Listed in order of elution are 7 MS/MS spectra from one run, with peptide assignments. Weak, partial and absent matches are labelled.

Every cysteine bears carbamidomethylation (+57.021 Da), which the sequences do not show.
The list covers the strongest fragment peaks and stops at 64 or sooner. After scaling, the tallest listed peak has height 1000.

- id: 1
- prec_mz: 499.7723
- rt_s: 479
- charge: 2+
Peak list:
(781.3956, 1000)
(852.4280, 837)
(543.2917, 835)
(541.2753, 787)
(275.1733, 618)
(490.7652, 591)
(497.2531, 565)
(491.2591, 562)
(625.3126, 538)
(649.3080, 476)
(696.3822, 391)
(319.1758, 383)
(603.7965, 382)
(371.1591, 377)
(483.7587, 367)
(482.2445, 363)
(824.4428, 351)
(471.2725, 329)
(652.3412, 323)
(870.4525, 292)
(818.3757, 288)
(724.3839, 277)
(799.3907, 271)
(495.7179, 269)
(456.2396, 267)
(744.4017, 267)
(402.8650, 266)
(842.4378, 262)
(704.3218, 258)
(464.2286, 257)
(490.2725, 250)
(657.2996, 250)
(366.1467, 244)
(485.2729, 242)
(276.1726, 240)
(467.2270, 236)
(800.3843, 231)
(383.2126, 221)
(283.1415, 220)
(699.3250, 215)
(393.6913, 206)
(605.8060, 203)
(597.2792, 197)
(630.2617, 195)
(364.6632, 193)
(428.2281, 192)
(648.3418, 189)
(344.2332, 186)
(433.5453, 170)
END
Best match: RPQDQVGAK
Match probability: 99%
Mods: none | Monoisotopic mass: 997.5305 Da | Organism: Myxococcus xanthus
What each peak is:
275.1733 → y3+
842.4378 → y8+
497.2531 → b4+
625.3126 → b5+
724.3839 → b6+
781.3956 → b7+
852.4280 → b8+
485.2729 → y5-NH3+
824.4428 → y8-H2O+
696.3822 → a6+
490.7652 → parent-H2O++
491.2591 → parent-NH3++

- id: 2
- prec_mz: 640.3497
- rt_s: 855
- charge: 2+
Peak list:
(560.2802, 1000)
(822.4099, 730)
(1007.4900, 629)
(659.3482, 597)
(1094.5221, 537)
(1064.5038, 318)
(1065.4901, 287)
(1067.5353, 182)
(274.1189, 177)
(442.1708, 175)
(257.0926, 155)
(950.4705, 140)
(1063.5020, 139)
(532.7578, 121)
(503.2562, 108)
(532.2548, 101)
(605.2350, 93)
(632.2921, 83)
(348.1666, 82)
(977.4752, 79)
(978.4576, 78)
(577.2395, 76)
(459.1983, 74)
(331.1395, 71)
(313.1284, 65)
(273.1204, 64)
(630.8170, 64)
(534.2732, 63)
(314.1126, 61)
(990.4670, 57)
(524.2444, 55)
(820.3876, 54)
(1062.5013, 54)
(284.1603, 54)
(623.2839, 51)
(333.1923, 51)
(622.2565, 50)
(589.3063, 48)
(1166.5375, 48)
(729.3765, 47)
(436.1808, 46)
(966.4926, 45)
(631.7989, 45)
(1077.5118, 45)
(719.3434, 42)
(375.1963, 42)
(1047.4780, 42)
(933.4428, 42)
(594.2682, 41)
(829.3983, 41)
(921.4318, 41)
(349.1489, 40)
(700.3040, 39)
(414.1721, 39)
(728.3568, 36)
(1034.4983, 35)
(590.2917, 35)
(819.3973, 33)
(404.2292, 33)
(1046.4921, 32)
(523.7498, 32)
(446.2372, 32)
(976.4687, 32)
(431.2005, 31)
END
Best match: VITYEERLEK
Match probability: 90%
Mods: none | Monoisotopic mass: 1278.6820 Da | Organism: Myxococcus xanthus
What each peak is:
966.4926 → y7+
1067.5353 → y8+
534.2732 → y8++
446.2372 → b7++

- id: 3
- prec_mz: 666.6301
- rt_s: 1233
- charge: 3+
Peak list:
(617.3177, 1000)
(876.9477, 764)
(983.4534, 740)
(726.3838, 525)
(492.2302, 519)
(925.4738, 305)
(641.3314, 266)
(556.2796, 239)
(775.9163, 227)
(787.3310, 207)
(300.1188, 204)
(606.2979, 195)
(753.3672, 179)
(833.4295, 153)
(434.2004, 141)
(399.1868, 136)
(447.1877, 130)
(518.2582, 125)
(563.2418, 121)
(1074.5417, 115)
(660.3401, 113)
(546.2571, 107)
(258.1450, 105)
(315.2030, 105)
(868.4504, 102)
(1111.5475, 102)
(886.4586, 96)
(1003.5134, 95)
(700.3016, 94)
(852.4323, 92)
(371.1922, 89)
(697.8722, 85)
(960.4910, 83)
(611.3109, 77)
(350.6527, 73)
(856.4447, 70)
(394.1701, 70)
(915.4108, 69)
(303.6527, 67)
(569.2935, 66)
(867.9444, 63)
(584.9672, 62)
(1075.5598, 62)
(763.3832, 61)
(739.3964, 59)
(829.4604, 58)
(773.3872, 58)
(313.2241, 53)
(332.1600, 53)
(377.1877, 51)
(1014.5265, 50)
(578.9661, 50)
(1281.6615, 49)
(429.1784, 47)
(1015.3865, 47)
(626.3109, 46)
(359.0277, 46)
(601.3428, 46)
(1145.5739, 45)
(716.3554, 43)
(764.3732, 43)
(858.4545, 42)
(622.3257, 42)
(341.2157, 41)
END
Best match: SAPASSGGGGGGDGMVFPNYGR
Match probability: 60%
Next best: anything else, 40%
What each peak is:
606.2979 → y5+
303.6527 → y5++
753.3672 → y6+
377.1877 → y6++
852.4323 → y7+
Likely interfering peptide: FPSDVGLGIKPVSHEGSDR, 3+, precursor 666.34. Ions: b3+ 332.1600, y4+ 434.2004, b4+ 447.1877, b5+ 546.2571, y5+ 563.2418, y6+ 700.3016, b7+ 716.3554, y7+ 787.3310, b9+ 886.4586, y9+ 983.4534, y10+ 1111.5475

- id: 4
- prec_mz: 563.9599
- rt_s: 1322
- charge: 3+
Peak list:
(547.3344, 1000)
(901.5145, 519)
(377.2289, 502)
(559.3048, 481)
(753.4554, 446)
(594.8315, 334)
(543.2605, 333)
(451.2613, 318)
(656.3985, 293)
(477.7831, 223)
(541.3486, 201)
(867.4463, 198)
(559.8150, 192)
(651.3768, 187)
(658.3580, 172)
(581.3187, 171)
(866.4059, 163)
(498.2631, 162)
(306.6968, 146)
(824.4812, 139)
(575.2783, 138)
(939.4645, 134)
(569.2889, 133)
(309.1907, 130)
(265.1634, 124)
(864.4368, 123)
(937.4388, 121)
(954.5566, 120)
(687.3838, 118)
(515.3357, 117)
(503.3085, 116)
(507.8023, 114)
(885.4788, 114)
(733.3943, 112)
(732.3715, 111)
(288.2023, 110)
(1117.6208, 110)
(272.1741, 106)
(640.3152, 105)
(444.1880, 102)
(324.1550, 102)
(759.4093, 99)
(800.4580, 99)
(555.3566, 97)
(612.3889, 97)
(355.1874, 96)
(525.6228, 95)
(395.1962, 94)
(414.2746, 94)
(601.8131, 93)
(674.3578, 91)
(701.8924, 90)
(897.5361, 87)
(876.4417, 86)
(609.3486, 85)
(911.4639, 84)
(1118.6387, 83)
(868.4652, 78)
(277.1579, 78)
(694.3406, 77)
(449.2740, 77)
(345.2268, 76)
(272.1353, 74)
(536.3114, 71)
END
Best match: GDDTLAYGPMKPVGLR
Match probability: 99%
Mods: none | Monoisotopic mass: 1688.8556 Da | Organism: Myxococcus xanthus
What each peak is:
288.2023 → y2+
345.2268 → y3+
541.3486 → y5+
897.5361 → y8+
449.2740 → y8++
954.5566 → y9+
477.7831 → y9++
1117.6208 → y10+
559.3048 → y10++
594.8315 → y11++
651.3768 → y12++
701.8924 → y13++
759.4093 → y14++
Likely interfering peptide: VPAQM[+15.9949]PPEAPPELVAK, 3+, precursor 563.97. Ions: b5+ 543.2605, b6+ 640.3152, y6+ 656.3985, y7+ 753.4554, b8+ 866.4059

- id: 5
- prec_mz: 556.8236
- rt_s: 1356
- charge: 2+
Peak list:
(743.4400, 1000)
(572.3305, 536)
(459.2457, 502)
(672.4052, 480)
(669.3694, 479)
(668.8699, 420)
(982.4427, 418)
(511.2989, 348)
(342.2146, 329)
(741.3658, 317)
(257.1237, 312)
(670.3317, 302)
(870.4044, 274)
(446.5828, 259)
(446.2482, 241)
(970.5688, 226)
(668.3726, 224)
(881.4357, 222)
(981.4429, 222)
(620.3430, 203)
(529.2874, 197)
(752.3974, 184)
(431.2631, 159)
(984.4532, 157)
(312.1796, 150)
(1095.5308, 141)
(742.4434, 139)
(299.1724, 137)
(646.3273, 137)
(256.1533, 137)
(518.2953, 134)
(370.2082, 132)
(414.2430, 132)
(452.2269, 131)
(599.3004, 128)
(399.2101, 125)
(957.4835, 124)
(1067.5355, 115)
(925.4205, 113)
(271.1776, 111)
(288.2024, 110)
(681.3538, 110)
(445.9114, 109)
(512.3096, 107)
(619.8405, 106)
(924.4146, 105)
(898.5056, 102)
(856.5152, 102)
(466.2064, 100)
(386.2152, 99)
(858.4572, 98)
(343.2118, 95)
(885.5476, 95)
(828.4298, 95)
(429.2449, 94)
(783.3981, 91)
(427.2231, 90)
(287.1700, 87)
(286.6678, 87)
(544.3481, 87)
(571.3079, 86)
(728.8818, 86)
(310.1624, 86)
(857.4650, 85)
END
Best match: AAGGLAGALGGIGK
Match probability: 45%
Next best: AAGGIAGALGGIGK, 45%
The I/L forms fit the peaks equally well.
What each peak is for the first candidate:
431.2631 → y5+
544.3481 → y6+
672.4052 → y8+
743.4400 → y9+
856.5152 → y10+
970.5688 → y12+
257.1237 → b4+
370.2082 → b5+
342.2146 → a5+
299.1724 → internal-AGGL
Likely interfering peptide: TQRPYYDGIIFHR, 3+, precursor 555.95. Ions: y2+ 312.1796, b3+ 386.2152, y3+ 459.2457, y4+ 572.3305, b5+ 646.3273, y7+ 857.4650, b7+ 924.4146, b8+ 981.4429

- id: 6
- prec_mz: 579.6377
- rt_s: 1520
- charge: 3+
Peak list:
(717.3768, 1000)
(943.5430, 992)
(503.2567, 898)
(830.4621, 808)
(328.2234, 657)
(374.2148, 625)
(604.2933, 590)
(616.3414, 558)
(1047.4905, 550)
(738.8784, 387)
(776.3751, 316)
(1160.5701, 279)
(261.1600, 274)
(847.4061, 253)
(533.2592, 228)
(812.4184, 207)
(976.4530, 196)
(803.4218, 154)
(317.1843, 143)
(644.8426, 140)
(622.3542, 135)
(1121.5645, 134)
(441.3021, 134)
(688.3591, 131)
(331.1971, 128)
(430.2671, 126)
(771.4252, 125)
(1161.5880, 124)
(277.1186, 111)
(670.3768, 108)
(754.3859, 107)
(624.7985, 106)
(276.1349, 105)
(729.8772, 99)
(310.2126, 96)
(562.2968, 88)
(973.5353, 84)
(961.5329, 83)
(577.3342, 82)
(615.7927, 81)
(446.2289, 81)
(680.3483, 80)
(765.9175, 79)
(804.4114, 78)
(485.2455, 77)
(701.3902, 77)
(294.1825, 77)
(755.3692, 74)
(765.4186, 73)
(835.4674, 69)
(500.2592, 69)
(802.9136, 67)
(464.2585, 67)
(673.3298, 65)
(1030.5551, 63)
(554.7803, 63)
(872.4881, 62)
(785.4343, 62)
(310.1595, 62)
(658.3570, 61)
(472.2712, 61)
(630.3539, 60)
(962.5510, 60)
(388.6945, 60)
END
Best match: LFTSKIAEACLEGAAR
Match probability: 99%
Mods: only the fixed ones | Monoisotopic mass: 1735.8927 Da | Organism: Myxococcus xanthus
What each peak is:
374.2148 → y4+
503.2567 → y5+
616.3414 → y6+
776.3751 → y7+
388.6945 → y7++
847.4061 → y8+
976.4530 → y9+
1047.4905 → y10+
1160.5701 → y11+
644.8426 → y12++
688.3591 → y13++
738.8784 → y14++
812.4184 → y15++
261.1600 → b2+
577.3342 → b5+
961.5329 → b9+
1121.5645 → b10+
485.2455 → y5-H2O+
729.8772 → y14-H2O++
872.4881 → b8-H2O+
472.2712 → b9-H2O++
317.1843 → internal-TSK
430.2671 → internal-TSKI
Likely interfering peptide: TLLLLASDSPK, 2+, precursor 579.34. Ions: b3+ 328.2234, y3+ 331.1971, y5+ 533.2592, y6+ 604.2933, y7+ 717.3768, y8+ 830.4621, y9+ 943.5430

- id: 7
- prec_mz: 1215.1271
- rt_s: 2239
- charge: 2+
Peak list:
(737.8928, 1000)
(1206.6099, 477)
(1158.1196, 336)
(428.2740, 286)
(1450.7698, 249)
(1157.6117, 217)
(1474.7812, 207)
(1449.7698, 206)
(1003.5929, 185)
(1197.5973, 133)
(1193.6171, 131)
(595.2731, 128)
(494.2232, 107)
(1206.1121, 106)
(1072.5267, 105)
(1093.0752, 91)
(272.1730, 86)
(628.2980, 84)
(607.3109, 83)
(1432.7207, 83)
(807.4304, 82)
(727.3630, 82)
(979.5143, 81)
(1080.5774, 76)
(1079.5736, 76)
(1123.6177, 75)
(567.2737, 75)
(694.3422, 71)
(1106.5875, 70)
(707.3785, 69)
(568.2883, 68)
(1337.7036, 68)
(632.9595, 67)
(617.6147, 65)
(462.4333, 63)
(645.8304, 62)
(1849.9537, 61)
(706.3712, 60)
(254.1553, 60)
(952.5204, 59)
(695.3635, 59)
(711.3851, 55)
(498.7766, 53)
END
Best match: DEAQALVLDGFFPLTTPADRPR
Match probability: 90%
Mods: none | Monoisotopic mass: 2428.2387 Da
What each peak is:
272.1730 → y2+
428.2740 → y3+
711.3851 → y6+
1123.6177 → y10+
1474.7812 → y13+
737.8928 → y13++
1093.0752 → y20++
1157.6117 → y21++
628.2980 → b6+
727.3630 → b7+
1106.5875 → y10-NH3+
1206.1121 → parent-H2O++
1206.6099 → parent-NH3++
1158.1196 → y21++ 13C

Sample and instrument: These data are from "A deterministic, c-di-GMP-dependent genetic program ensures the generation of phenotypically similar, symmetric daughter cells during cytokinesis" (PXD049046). The material is from Myxococcus xanthus. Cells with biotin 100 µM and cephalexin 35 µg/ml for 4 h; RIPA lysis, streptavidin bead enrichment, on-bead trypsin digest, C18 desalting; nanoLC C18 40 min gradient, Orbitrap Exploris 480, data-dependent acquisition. Sample details: material: cells; treatment: biotin 100 µM and cephalexin 35 µg/ml; time: 4 h; medium: 1% CTT liquid medium; extract: streptavidin enrichment of biotinylated proteins, on-bead tryptic digest. Digestion enzyme: trypsin. Note that the data were acquired on Orbitrap Exploris 480 with HCD fragmentation.